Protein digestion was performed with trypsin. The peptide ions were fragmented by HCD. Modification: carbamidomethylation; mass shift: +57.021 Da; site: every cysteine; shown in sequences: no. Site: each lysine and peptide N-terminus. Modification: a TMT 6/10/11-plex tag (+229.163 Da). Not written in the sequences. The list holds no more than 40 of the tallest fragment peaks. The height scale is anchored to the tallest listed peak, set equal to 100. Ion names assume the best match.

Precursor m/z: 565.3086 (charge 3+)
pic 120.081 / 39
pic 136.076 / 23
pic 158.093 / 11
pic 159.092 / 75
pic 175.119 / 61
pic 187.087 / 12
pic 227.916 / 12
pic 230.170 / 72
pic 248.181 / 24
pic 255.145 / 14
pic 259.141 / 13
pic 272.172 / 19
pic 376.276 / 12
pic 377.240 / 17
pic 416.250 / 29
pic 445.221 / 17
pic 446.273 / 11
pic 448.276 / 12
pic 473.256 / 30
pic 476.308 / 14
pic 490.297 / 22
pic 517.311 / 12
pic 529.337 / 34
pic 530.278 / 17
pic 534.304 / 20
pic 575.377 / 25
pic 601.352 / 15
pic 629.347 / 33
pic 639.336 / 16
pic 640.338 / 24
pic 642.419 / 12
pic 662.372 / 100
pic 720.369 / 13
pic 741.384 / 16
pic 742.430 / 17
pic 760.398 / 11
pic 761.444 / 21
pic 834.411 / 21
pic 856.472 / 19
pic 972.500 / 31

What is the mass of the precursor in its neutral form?
With 1.00728 as the proton mass, (m/z − 1.00728) × 3 = 1692.904 Da.

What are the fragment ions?
ion	m/z
immonium F	120.08
immonium Y	136.08
y1-NH3	158.09
y1	175.12
cleaved tag	230.17
y2-NH3	255.15
y4-NH3++	259.14
y2	272.17
b2	448.28
b3-H2O	529.34
y4	534.30
b4	662.37
y6	720.37
b5	761.44
y7	834.41

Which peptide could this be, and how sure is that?
AFVDVVNGEYVPR (prob. 0.98)

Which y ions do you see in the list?
y1, y2, y4, y6 and y7.

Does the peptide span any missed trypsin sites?
It has none.

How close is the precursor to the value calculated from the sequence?
Against the calculated m/z of 565.3085, the error is +0.1 ppm.